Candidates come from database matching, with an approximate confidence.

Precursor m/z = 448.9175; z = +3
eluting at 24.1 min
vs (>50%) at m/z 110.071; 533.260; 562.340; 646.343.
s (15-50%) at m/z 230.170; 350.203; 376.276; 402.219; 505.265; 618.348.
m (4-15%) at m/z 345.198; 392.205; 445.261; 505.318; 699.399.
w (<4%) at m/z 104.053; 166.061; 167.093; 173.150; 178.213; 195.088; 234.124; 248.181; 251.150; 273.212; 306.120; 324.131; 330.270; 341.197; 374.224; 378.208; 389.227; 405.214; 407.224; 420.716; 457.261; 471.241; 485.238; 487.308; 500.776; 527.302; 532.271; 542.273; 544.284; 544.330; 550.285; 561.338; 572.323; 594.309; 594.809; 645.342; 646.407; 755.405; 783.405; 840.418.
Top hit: [+229.1629]-DGMLHGEK[+229.1629]
P(correct): 99%
Chemical formula: C52[13C]8H99N13[15N]2O17S; Precursor error: +2.5 ppm; Explained intensity: 93%; Cleavages seen: 7 of 7; Source protein: Beta-2-glycoprotein 1 (APOH, A0ABI7X0V5); Position in protein: 288-295; Taxon: Felis catus; Observed mass: 1343.731 Da; Residues the ladder does not order: none
Interpreted peaks:
- immonium M, 104.053
- immonium H, 110.071
- int. HG-CO, 167.093
- int. HG, 195.088
- intact tag, 230.170
- int. LH, 251.150
- int. HGE-H2O, 306.120
- int. HGE, 324.131
- y4-H2O^2+, 341.197
- b1, 345.198
- y4^2+, 350.203
- a2, 374.224
- y1, 376.276
- b5^2+, 392.205
- b2, 402.219
- b6^2+, 420.716
- b7^2+, 485.238
- y2-H2O, 487.308
- y7^2+, 500.776
- a3, 505.265
- y2, 505.318
- b3, 533.260
- y3-H2O, 544.330
- y3, 562.340
- a4, 618.348
- b4, 646.343
- y4, 699.399
- a5, 755.405
- b5, 783.405
- b6, 840.418

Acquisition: The sample under study is from Felis catus. Proteins were digested with trypsin. The peptides were measured on Orbitrap Fusion Lumos.